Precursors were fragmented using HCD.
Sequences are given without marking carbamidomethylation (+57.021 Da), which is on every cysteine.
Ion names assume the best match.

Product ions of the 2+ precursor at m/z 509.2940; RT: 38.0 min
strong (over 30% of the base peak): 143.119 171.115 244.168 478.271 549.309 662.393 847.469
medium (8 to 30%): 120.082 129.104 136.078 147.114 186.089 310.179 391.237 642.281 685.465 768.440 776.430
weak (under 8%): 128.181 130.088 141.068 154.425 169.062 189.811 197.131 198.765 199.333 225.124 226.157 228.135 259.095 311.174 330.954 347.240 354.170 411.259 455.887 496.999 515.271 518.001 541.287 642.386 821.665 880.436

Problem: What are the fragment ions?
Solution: 147.11 -> y1 +K, 244.17 -> y2 +P, 391.24 -> y3 +F, 478.27 -> y4 +S, 549.31 -> y5 +A, 662.39 -> y6 +L, 776.43 -> y7 +N, 847.47 -> y8 +A, 171.12 -> b2 +GI, 129.10 -> y1-H2O, 130.09 -> y1-NH3, 226.16 -> y2-H2O, 143.12 -> a2, 186.09 -> int(AN), 228.14 -> int(NL), 120.08 -> F immonium

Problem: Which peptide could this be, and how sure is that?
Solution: GIANLASFPK (confidence 99%)

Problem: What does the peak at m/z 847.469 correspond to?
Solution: The peak at m/z 847.469 is y8: the last 8 residues (ANLASFPK), charge 1+.

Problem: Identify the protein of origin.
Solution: Cathepsin K (CTSK, P43235), residues 319 to 328.